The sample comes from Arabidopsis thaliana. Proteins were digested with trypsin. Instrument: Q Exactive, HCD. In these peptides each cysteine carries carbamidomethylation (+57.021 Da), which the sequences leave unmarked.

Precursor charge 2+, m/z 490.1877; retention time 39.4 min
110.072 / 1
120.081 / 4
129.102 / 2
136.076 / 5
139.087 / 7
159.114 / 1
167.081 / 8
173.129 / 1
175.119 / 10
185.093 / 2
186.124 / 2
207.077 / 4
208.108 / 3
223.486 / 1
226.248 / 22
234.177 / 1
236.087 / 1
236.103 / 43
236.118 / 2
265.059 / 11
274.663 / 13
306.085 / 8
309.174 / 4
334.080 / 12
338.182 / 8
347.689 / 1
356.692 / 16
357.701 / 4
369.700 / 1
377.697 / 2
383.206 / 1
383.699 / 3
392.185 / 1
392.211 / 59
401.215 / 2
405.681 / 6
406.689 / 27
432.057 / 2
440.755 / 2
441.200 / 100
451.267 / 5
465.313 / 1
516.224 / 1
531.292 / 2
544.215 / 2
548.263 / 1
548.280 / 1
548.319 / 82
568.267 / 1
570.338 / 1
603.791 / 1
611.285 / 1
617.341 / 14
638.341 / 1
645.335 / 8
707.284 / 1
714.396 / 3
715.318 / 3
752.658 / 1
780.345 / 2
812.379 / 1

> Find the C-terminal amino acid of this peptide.
Arginine (R)

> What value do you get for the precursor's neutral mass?
978.361 Da, i.e. (m/z − 1.00728) × 2.

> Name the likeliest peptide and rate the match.
S(ph)PS(ph)PLYR
Certainty: very high, 99%

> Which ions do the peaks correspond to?
precursor-H3PO4++ (441.200), y4 (548.319), y6++ (406.689), y5-H3PO4 (617.341), y4++ (274.663), b3-H3PO4 (334.080), b2 (265.059), y1 (175.119), y2 (338.182), b2-H3PO4 (167.081), y3 (451.267), imm. Y (136.076), y6-H3PO4++ (357.701), y5-H3PO4++ (309.174), y5 (715.318), y6-H3PO4 (714.396), y4-NH3 (531.292), b5-H3PO4 (544.215), b3 (432.057), b6-H3PO4 (707.284)

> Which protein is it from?
SRM102 (srm102, Q9FYB2), residues 407 to 413 (not unique: other genes encoding it, 4).

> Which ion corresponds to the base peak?
m/z 441.200 represents precursor-H3PO4++, namely the whole peptide after loss of phosphoric acid.

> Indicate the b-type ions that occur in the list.
b2 and b3.